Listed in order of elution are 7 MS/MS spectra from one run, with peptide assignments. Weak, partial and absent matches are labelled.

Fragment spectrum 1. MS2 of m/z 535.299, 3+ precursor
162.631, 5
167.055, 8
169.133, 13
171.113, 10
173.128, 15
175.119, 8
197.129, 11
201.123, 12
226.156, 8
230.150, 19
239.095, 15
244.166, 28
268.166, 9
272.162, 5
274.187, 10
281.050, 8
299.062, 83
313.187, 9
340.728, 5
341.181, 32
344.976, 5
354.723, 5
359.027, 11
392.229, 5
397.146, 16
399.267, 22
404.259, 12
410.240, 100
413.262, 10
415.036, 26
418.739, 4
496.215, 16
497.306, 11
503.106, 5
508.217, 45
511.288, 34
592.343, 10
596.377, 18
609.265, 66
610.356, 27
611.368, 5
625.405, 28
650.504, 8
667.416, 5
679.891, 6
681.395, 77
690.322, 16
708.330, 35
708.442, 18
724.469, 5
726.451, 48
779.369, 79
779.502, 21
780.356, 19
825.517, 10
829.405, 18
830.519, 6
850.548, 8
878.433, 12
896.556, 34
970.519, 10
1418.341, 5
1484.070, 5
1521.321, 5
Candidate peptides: not identified

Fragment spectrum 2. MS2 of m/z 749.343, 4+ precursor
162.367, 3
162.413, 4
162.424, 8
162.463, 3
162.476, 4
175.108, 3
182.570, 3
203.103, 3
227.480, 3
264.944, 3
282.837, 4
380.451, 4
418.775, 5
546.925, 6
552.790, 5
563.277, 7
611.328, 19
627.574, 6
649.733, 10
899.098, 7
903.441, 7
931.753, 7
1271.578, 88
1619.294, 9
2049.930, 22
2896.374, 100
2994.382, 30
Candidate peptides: none found

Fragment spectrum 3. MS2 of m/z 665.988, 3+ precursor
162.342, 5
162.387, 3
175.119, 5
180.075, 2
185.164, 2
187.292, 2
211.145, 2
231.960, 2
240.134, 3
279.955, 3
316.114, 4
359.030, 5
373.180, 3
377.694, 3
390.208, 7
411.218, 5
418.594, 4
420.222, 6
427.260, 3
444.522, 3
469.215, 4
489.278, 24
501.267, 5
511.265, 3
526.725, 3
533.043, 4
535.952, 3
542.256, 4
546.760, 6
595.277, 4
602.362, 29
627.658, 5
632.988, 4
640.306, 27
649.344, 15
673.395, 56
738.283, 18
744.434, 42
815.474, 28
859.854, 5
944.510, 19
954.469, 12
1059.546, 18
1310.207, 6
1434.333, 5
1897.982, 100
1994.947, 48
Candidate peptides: no peptide assigned

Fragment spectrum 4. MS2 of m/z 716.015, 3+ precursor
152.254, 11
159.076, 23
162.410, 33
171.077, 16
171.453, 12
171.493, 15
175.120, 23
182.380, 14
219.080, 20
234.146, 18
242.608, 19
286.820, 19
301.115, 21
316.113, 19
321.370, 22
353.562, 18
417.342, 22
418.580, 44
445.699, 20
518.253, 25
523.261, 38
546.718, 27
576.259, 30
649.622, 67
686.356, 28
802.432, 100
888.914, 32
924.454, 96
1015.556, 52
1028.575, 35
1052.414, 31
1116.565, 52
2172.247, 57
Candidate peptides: not identified

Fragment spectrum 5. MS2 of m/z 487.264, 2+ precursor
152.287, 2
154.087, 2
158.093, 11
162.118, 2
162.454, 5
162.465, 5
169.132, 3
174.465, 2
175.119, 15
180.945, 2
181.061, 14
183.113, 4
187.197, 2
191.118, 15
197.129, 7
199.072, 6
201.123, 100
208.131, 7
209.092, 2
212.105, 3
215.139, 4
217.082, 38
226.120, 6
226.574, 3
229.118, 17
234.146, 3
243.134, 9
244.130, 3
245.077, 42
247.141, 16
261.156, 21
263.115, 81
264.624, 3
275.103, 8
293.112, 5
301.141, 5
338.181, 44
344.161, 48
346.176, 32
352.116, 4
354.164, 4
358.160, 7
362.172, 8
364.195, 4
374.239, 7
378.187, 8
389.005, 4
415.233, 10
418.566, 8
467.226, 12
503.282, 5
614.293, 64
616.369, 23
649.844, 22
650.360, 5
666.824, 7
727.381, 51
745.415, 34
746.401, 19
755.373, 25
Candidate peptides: {"DLELELNK": "leaning, 70%", "something else": "doubtful, 30%"}
Explained peaks: 201.123 = a2; 229.118 = b2; 244.130 = y2-NH3; 261.156 = y2; 358.160 = b3; 374.239 = y3; 503.282 = y4; 616.369 = y5; 745.415 = y6

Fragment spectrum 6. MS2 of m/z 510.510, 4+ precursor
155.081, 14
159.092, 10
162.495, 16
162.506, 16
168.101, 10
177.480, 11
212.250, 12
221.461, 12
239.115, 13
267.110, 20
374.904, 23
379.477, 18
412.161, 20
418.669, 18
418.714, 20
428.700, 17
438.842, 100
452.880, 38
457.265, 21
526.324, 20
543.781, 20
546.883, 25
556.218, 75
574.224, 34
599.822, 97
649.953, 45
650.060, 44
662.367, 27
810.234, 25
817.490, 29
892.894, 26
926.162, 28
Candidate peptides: {"HEYGSPGILEFFHHQLK": "leaning, 65%", "something else": "doubtful, 35%"}
Explained peaks: 221.461 = y5 3+; 239.115 = a2; 267.110 = b2; 412.161 = b3-H2O; 556.218 = b5-H2O; 574.224 = b5; 599.822 = y9 2+; 662.367 = y5

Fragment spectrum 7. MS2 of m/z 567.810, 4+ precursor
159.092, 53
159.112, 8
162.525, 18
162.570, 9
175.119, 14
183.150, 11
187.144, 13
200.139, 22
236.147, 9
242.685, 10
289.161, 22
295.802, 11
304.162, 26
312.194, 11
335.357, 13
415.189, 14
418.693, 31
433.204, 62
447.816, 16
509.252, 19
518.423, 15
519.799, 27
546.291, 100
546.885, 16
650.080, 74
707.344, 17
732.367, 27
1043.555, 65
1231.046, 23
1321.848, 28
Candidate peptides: {"LTAHFLTGQQKPLTWIEER": "fairly confident, 90%"}
Explained peaks: 159.092 = immonium W; 175.119 = y1; 187.144 = a2; 304.162 = y2; 312.194 = internal-PLT; 415.189 = y3-H2O; 433.204 = y3; 546.291 = y4; 732.367 = y5; 1043.555 = y8

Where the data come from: Origin (species): Carassius carassius. The enzyme used for digestion was trypsin. The spectra were recorded on Q Exactive.